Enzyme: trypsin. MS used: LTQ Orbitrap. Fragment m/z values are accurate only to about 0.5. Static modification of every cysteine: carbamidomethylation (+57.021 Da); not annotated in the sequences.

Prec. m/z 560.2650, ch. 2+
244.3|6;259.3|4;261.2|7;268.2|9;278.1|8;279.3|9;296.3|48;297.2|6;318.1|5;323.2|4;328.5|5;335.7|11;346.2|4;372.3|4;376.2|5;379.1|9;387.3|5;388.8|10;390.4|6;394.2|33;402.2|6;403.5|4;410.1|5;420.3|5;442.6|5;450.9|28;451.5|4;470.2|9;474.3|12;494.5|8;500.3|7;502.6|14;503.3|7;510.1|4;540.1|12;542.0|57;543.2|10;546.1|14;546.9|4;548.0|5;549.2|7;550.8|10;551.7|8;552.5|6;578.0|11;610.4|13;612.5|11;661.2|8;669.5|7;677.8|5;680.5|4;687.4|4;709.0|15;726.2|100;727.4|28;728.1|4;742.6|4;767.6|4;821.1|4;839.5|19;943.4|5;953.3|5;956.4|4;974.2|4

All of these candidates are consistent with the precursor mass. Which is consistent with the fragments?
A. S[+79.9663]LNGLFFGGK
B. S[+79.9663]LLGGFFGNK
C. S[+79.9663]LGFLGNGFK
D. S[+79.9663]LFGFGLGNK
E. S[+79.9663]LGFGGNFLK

The answer is B.

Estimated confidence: 0.99
Ions assigned: y7+ (726.2); b3-H3PO4+ (296.3); b3+ (394.2); y7+ isotope (727.4); y8+ (839.5); y5+ (612.5); y6++ (335.7); y2+ (261.2); b3-H2O+ (376.2); y3+ (318.1); b9-NH3+ (956.4)